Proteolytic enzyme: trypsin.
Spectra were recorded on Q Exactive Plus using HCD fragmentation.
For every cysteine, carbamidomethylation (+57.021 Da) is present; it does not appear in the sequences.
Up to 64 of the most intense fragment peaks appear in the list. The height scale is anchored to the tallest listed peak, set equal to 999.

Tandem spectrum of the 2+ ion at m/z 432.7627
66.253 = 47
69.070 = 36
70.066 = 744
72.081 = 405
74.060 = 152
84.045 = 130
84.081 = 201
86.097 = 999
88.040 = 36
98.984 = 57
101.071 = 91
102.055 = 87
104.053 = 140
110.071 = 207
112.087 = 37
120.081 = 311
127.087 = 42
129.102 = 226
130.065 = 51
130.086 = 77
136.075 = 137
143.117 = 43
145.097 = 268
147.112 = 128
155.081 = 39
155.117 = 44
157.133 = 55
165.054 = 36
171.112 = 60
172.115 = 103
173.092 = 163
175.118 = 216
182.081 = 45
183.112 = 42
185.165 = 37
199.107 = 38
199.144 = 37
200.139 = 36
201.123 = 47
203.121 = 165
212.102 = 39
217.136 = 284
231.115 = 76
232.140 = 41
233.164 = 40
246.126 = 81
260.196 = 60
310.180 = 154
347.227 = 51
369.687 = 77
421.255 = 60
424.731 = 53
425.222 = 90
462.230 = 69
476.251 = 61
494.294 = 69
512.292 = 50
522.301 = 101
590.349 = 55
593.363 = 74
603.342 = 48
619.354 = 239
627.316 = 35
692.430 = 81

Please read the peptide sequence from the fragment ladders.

Precursor m/z = 432.7627, charge = 2+, neutral mass = 863.511 Da.

y series, read from the C-terminus, starting from water plus a proton (19.018):
y1 147.112: +128.094 = K
y2 260.196: +113.084 = L/I
y3 347.227: +87.031 = S
y4 494.294: +147.067 = F
y5 593.363: +99.069 = V
y6 692.430: +99.067 = V
MH+ exceeds the last y ion by 172.09, corresponding to possibly A + T

Reading, N- to C-terminus: <172.09>VVFSLK (unresolved stretches are given as masses). Each L may be isoleucine.

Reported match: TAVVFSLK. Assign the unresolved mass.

- TA: calculated 172.085, observed 172.09
Total: 863.512 Da calculated, 863.511 Da from the precursor.

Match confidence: almost certain
Assignments:
  72.081 Imm-V
  74.060 a1
  84.081 Imm-K-NH3
  86.097 Imm-L/I
  120.081 Imm-F
  129.102 y1-H2O
  130.086 y1-NH3
  145.097 a2
  147.112 y1
  155.081 b2-H2O
  173.092 b2
  260.196 y2
  347.227 y3
  494.294 y4
  593.363 y5
  692.430 y6